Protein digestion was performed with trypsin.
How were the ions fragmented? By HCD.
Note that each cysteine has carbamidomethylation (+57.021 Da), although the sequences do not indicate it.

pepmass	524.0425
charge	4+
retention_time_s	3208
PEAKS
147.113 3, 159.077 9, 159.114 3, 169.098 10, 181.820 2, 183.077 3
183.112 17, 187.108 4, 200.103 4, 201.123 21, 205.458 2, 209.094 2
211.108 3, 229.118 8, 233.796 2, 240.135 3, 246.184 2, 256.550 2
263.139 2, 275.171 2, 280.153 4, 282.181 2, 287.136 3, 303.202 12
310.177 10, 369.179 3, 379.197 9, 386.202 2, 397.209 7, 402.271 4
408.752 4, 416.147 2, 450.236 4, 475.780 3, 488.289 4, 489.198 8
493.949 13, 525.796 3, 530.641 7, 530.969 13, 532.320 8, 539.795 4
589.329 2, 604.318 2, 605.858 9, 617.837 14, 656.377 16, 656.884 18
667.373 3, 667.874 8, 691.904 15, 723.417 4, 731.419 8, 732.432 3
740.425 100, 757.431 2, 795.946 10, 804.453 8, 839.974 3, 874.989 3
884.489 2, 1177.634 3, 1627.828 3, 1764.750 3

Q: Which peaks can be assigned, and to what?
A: 147.11 is y1 +K, 246.18 is y2 +V, 303.20 is y3 +G, 402.27 is y4 +V, 723.42 is y7 +SPH, 475.78 is y9++ +AR, 532.32 is y10++ +L, 605.86 is y11++ +F, 656.38 is y12++ +T, 691.90 is y13++ +A, 740.43 is y14++ +P, 493.95 is y14+++, 804.45 is y15++ +Q, 839.97 is y16++ +A, 589.33 is y17+++ +S, 229.12 is b2 +EV, 731.42 is y14-H2O++, 795.95 is y15-NH3++, 211.11 is b2-H2O, 310.18 is b3-H2O, 397.21 is b4-H2O, 201.12 is a2, 159.08 is int(SA), 159.11 is int(VS-CO), 169.10 is int(PA), 187.11 is int(VS), 200.10 is int(AQ), 287.14 is int(SAQ), 386.20 is int(VSAQ), 656.88 is y12++ 13C

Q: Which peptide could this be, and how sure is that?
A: EVVSAQPATFLARSPHVGVK
Chance of being right: 99%

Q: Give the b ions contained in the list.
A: b2.

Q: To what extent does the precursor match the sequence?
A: We calculate m/z 524.0430, so the error is -1.0 ppm.

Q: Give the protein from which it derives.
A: Progranulin (GRN, P28799), residues 498 to 517.

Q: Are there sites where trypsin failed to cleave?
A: The sequence shows 1: after R13.